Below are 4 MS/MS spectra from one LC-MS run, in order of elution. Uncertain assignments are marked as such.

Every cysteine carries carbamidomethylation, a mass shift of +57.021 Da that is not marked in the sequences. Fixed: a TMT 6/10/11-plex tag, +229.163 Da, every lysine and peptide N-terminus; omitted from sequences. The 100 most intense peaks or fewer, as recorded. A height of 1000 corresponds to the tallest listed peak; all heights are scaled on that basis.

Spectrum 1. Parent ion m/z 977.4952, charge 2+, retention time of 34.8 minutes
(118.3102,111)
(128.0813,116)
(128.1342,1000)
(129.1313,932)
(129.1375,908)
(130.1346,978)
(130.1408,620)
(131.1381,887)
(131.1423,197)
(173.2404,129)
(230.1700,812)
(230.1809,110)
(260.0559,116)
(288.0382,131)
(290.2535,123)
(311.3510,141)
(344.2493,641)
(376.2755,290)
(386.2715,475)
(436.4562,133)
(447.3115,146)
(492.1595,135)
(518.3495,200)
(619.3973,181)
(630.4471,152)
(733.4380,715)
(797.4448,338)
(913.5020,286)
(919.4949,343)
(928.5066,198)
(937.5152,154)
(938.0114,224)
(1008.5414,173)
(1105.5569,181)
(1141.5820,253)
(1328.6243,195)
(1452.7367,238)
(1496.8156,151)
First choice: RPSASS[Phospho]PNNNTAAK with an M+1 precursor [tentative] / RPS[Phospho]ASSPNN[Deamidated]NTAAK [speculative] / RPSAS[Phospho]SPNNNTAAK with an M+1 precursor [speculative] / RPS[Phospho]ASSPNNNTAAK with an M+1 precursor [speculative]
Explained peaks (first sequence):
128.1342	reporter ion
129.1313	reporter ion
129.1375	reporter ion
130.1346	reporter ion
130.1408	reporter ion
131.1381	reporter ion
131.1423	reporter ion
230.1700	intact tag
376.2755	y1
386.2715	b1
447.3115	y2
518.3495	y3
619.3973	y4
733.4380	y5
797.4448	b6-H3PO4
1008.5414	b8-H3PO4

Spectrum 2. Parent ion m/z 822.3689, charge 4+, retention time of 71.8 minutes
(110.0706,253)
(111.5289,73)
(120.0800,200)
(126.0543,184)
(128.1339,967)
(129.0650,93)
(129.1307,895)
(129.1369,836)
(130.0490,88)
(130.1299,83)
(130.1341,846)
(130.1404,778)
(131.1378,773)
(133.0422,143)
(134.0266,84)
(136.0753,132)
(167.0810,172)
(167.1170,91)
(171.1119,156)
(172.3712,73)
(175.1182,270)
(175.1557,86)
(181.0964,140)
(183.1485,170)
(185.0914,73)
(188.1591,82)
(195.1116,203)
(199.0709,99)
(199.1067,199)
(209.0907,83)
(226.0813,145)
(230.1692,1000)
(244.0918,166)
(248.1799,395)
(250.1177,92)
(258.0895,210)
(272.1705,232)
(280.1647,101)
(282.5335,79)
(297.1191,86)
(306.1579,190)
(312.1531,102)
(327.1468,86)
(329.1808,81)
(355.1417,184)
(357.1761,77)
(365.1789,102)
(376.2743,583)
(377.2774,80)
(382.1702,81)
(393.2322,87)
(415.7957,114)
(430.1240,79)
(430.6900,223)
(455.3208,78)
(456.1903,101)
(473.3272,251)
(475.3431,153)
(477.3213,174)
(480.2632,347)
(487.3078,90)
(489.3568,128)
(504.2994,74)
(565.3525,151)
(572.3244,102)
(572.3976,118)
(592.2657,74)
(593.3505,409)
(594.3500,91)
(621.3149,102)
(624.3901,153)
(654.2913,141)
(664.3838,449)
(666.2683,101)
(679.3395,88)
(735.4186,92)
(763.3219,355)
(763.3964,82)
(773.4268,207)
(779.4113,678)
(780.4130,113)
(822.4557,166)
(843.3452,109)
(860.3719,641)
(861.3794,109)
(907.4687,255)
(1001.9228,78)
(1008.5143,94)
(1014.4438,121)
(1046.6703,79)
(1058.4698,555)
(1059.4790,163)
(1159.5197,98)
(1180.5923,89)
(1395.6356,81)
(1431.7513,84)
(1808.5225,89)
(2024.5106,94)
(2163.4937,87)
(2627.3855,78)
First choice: YSLADQTSGDQS[Phospho]PLPPCTPTPPCAEMR with an M+1 precursor [fair] / YSLADQTS[Phospho]GDQSPLPPCTPTPPCAEMR with an M+1 precursor [speculative] / YSLADQTSGDQSPLPPCT[Phospho]PTPPCAEMR with an M+1 precursor [speculative]
The doubt is over which residue is modified.
Explained peaks (first sequence):
128.1339	reporter ion
129.1307	reporter ion
129.1369	reporter ion
130.1299	reporter ion
130.1341	reporter ion
130.1404	reporter ion
131.1378	reporter ion
133.0422	immonium C(cam)
136.0753	immonium Y
175.1182	y1
230.1692	intact tag
306.1579	y2
355.1417	int(PPC)
393.2322	b1
430.6900	y7²⁺
456.1903	int(PPCT)
480.2632	b2
565.3525	a3
593.3505	b3
594.3500	b3 iso1
654.2913	int(PPCTPT)
664.3838	b4
666.2683	y5
763.3219	y6
779.4113	b5
780.4130	b5 iso1
843.3452	y7-NH3
860.3719	y7
861.3794	y7 iso1
907.4687	b6
1008.5143	b7
1058.4698	y9
1059.4790	y9 iso1
1159.5197	y10

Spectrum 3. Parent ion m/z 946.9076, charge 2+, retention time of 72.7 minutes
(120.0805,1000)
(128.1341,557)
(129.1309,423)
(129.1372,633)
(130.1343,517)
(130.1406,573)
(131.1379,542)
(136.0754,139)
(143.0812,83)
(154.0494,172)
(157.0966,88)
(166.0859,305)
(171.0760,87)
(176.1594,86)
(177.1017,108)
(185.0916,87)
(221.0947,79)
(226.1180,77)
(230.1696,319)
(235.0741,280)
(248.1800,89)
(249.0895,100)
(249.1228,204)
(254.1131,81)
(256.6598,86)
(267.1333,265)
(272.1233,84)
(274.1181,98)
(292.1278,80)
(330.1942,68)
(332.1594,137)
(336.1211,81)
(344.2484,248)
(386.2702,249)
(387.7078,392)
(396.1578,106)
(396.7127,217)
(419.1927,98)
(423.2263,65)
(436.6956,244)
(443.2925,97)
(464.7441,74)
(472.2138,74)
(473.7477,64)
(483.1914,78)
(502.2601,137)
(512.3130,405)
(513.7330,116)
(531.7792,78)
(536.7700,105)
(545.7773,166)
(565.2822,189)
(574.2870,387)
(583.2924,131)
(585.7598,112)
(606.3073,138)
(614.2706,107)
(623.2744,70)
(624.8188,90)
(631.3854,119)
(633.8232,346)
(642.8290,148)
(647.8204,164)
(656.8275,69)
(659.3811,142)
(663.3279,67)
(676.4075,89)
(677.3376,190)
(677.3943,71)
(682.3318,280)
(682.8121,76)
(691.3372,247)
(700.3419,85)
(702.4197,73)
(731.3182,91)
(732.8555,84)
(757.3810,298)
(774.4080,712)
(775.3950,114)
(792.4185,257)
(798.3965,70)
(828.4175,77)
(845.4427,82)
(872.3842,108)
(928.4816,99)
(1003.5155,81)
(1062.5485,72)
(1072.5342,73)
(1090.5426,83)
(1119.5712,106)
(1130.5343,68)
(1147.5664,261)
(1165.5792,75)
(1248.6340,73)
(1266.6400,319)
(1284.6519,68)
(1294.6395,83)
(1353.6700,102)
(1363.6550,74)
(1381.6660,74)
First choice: RGS[Phospho]FDATGSGFSM[Oxidation]TF [firm]
Explained peaks:
120.0805	immonium F
128.1341	reporter ion
129.1309	reporter ion
129.1372	reporter ion
130.1343	reporter ion
130.1406	reporter ion
131.1379	reporter ion
166.0859	y1
221.0947	int(M[Oxidation]T-CO)
230.1696	intact tag
235.0741	int(SM[Oxidation])
249.0895	int(M[Oxidation]T)
249.1228	y2-H2O
267.1333	y2
274.1181	int(SGF-H2O)
292.1278	int(SGF)
336.1211	int(SM[Oxidation]T)
386.2702	b1
396.1578	y3-H2O
443.2925	b2
473.7477	b7-H3PO4²⁺
483.1914	y4-H2O
502.2601	b8-H3PO4²⁺
512.3130	b3-H3PO4
513.7330	b7-H2O²⁺
545.7773	b9-H3PO4²⁺
574.2870	b10-H3PO4²⁺
585.7598	b9-H2O²⁺
614.2706	b10-H2O²⁺
623.2744	b10²⁺
647.8204	b11-H3PO4²⁺
659.3811	b4-H3PO4
691.3372	b12-H3PO4²⁺
731.3182	b12-H2O²⁺
774.4080	b5-H3PO4
845.4427	b6-H3PO4
872.3842	b5
1003.5155	b8-H3PO4
1090.5426	b9-H3PO4
1147.5664	b10-H3PO4
1294.6395	b11-H3PO4
1381.6660	b12-H3PO4

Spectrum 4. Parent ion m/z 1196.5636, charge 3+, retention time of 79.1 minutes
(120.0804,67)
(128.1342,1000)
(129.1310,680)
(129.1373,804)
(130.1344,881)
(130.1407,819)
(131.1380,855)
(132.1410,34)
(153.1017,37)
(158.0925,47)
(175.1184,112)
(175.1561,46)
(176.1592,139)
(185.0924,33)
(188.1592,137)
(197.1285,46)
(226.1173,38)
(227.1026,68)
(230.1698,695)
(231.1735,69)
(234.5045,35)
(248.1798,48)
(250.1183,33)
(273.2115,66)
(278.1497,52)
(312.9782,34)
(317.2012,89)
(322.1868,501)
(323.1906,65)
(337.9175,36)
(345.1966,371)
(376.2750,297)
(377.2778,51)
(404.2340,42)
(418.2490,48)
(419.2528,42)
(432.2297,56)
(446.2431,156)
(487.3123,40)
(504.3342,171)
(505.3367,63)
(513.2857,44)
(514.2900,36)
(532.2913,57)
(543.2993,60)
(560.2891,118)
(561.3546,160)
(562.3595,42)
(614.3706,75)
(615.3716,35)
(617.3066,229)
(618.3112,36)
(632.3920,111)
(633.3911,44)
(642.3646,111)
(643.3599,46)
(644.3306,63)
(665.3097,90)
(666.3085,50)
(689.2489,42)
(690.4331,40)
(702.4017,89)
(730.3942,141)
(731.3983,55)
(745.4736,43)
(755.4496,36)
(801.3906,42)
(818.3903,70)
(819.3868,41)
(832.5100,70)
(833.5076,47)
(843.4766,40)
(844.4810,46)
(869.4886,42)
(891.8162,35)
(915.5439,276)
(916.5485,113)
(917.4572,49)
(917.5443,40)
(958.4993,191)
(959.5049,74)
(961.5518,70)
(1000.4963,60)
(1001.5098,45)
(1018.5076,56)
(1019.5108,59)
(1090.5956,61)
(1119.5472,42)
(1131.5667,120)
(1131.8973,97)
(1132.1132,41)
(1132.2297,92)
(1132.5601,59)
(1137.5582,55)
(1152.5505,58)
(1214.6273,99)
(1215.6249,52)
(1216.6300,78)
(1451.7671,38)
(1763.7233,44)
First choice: DPAMSSVTLT[Phospho]PPTS[Phospho]PEEVQTVDPQSVQK with an M+1 precursor [tentative] / DPAMSSVTLT[Phospho]PPTSPEEVQT[Phospho]VDPQSVQK with an M+1 precursor [speculative] / DPAMSSVTLT[Phospho]PPT[Phospho]SPEEVQTVDPQSVQK with an M+1 precursor [speculative]
The doubt is over which residue is modified.
Explained peaks (first sequence):
128.1342	reporter ion
129.1310	reporter ion
129.1373	reporter ion
130.1344	reporter ion
130.1407	reporter ion
131.1380	reporter ion
132.1410	reporter ion iso1
230.1698	intact tag
231.1735	intact tag iso1
317.2012	a1
345.1966	b1
376.2750	y1
377.2778	y1 iso1
504.3342	y2
505.3367	y2 iso1
513.2857	b3
514.2900	b3 iso1
644.3306	b4
689.2489	int(PPTS[Phospho]PE)
690.4331	y4
818.3903	b6
819.3868	b6 iso1
915.5439	y6
916.5485	y6 iso1
917.4572	b7
917.5443	y6 iso2
1000.4963	b8-H2O
1018.5076	b8
1019.5108	b8 iso1
1214.6273	b10-H3PO4
1215.6249	b10-H3PO4 iso1
1216.6300	b10-H3PO4 iso2

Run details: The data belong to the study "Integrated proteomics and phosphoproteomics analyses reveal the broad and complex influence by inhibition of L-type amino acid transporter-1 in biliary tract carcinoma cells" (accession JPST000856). In terms of species, the sample is from Homo sapiens. The sample: strain: KKU-213; material: biliary tract cancer cells; extract: IMAC phosphopeptide enrichment. Protein digestion was performed with trypsin. The data come from Q Exactive.